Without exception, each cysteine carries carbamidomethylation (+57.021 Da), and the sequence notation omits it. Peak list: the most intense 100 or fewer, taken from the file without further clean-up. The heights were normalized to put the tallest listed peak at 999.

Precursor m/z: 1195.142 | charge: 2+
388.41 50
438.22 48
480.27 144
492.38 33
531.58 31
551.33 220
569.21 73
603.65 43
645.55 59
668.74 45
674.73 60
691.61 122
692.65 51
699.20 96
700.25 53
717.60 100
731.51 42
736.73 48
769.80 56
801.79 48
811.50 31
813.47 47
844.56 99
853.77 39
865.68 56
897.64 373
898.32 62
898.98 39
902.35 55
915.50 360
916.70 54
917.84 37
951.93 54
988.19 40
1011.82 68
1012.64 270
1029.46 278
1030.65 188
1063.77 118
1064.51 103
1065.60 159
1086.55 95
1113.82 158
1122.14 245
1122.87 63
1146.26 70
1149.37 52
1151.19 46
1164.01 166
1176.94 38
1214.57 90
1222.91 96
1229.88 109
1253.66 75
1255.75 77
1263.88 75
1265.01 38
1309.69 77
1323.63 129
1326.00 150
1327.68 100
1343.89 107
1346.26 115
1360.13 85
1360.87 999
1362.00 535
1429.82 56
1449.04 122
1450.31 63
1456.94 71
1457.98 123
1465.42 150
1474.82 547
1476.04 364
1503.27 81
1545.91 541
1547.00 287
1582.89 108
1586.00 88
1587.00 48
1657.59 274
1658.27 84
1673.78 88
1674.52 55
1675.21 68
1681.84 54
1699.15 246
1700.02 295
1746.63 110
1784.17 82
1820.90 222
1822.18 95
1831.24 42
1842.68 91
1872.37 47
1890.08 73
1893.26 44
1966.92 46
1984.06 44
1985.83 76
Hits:
1. SILALAFQANPNSEEIW[Trp->Kynurenin]LAAVK	0.90
PTMs: oxidation to kynurenine on W17
Chemical formula: C109H173N27O33
Backbone bonds with an ion: 10 of 21
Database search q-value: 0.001
Precursor neutral mass: 2388.269 Da
Stretches of unproven order: S1-A6, N12-S13, W17-L18, A19-K22
Annotated peaks: 388.41 y4 | 691.61 y6 | 1263.88 y11 | 1360.87 y12 | 1474.82 y13 | 1545.91 y14 | 1673.78 y15 | 1820.90 y16 | 844.56 b8 | 915.50 b9 | 1029.46 b10 | 1327.68 b13 | 1586.00 b15 | 1699.15 b16 | 480.27 b5-H2O | 551.33 b6-H2O | 897.64 b9-H2O | 1012.64 b10-NH3 | 1309.69 b13-H2O | 1681.84 b16-NH3 | 1984.06 b18-H2O | 692.65 y6+i | 1030.65 b10+i | 1265.01 y11+i | 1362.00 y12+i | 1547.00 y14+i | 1587.00 b15+i | 1700.02 b16+i

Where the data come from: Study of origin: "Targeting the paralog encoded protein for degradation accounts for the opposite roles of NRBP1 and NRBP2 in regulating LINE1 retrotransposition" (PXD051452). The sample was prepared from Homo sapiens. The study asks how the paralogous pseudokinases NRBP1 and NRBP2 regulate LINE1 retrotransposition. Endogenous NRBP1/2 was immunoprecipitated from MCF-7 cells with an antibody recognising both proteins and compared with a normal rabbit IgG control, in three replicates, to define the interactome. Sample details: strain: MCF-7; material: cells; extract: immunoprecipitate, in-gel trypsin digest. Digested with trypsin. Fragments were measured at unit resolution, so match them within 0.5 m/z.